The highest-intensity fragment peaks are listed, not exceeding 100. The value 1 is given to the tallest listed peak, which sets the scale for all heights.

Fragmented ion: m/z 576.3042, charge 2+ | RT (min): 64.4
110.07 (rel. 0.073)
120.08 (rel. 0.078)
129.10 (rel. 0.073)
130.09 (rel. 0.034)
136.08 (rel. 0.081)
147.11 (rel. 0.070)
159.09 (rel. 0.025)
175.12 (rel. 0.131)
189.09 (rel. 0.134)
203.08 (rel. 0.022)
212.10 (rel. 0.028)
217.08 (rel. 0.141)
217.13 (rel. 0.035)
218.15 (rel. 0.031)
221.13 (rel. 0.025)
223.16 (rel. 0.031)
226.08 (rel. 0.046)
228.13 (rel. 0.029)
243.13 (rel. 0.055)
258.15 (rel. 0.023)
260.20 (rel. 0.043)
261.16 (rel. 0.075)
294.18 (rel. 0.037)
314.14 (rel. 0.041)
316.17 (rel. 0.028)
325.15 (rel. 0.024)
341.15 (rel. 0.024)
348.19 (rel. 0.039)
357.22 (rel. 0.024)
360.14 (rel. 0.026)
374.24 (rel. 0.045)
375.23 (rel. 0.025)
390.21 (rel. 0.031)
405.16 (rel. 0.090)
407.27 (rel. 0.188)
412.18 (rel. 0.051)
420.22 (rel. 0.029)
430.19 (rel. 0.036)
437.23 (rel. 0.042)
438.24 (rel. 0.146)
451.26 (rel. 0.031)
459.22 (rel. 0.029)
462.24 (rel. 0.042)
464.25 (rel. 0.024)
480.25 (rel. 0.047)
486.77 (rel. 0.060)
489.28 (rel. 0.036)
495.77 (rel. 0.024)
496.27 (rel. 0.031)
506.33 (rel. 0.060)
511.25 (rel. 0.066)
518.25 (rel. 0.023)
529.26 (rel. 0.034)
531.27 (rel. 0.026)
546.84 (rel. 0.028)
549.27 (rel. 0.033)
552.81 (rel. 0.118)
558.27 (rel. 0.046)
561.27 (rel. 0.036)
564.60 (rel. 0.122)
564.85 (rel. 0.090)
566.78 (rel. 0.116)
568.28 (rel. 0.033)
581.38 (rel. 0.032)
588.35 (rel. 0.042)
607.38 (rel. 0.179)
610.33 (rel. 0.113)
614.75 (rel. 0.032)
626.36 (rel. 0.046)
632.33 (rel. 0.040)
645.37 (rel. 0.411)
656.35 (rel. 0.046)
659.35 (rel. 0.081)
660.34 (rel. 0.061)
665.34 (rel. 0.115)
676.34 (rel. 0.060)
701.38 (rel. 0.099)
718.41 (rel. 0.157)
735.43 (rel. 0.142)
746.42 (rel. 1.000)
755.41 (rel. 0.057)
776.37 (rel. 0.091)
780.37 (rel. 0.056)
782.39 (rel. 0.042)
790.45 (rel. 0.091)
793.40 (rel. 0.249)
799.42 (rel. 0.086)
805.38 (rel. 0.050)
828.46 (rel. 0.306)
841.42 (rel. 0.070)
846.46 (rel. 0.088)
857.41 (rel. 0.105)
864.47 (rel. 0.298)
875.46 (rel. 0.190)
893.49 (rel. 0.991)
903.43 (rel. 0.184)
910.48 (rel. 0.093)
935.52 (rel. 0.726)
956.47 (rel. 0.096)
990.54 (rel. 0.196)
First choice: SEAEQTVFLK
Confidence in the match: near certain
Mods: none
Molecular formula: C51H82N12O18
Calculated monoisotopic mass: 1150.5870 Da
Error: +5.9 ppm
Cleavages seen: 6 of 9
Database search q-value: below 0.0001
Protein's organism: Toxoplasma gondii
Observed mass: 1150.594 Da
Peaks accounted for: 147.11 y(1) | 260.20 y(2) | 407.27 y(3) | 506.33 y(4) | 607.38 y(5) | 935.52 y(8) | 217.08 b(2) | 129.10 y(1)-H2O | 130.09 y(1)-NH3 | 718.41 y(6)-NH3 | 189.09 a(2) | 348.19 int. TVF | 430.19 int. AEQT | 120.08 imm F
Further peaks fit a co-eluting peptide: C(+57.02)PFTGNVSIR/2 at m/z 575.79, with 175.12 y(1) | 405.16 b(3) | 588.35 y(5) | 645.37 y(6) | 746.42 y(7) | 893.49 y(8) | 990.54 y(9)

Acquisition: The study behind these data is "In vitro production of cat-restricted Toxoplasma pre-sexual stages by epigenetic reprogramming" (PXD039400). Species listed for the study: Homo sapiens and Toxoplasma gondii RH. The sample: strain: RH AP2XII-1 mAID / AP2XI-2 mAID; material: infected human foreskin fibroblast cells; genotype: AP2XII-1 and AP2XI-2 conditional double knockdown (auxin-inducible degron); treatment: indole-3-acetic acid (AP2 depletion); time: 48 h; medium: DMEM with 10% fetal bovine serum. Digestion enzyme: trypsin. Measured on Q Exactive HF.